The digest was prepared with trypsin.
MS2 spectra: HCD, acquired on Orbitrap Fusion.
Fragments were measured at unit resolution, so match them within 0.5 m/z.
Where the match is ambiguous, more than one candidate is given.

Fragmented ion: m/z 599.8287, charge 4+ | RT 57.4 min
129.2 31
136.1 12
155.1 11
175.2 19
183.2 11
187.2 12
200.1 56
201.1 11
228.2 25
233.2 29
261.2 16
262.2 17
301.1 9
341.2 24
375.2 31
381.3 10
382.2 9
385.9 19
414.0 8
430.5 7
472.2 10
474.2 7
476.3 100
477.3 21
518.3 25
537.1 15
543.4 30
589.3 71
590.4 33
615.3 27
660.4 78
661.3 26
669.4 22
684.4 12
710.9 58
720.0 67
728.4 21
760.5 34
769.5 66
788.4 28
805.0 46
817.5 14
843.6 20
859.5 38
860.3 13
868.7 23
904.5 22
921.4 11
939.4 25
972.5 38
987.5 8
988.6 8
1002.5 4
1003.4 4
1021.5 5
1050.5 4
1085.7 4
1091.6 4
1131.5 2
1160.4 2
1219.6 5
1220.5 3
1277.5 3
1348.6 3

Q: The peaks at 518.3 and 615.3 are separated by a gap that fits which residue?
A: Peak-to-peak difference 97.0; matches proline (P), residue mass 97.1.

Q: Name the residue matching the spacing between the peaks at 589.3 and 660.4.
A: A difference of 71.1 is observed; it matches alanine (A), residue mass 71.0.

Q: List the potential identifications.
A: LFKEPGVQHTAETVAQALTISR, probability 0.99

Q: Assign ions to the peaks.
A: y1 (175.2), y2 (262.2), y3 (375.2), y4 (476.3), y5 (589.3), y6 (660.4), y7 (788.4), y8 (859.5), y8^2 (430.5), b2 (261.2), b4 (518.3), b5 (615.3), b12^2 (669.4), b13^2 (720.0), b14^2 (769.5), b15^2 (805.0), b17^2 (904.5), b13-H2O^2 (710.9), b14-H2O^2 (760.5), b19-H2O^2 (1002.5), a2 (233.2), y4+i (477.3), y5+i (590.4), y6+i (661.3), y8+i (860.3)

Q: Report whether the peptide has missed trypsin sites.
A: Yes, 1: after K3.

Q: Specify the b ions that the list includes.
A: b2, b4, b5, b12, b13, b14, b15 and b17.

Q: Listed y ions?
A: y1, y2, y3, y4, y5, y6, y7 and y8.

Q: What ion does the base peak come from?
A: The peak at m/z 476.3 comes from y4, that is, the last 4 residues (TISR), charge 1+.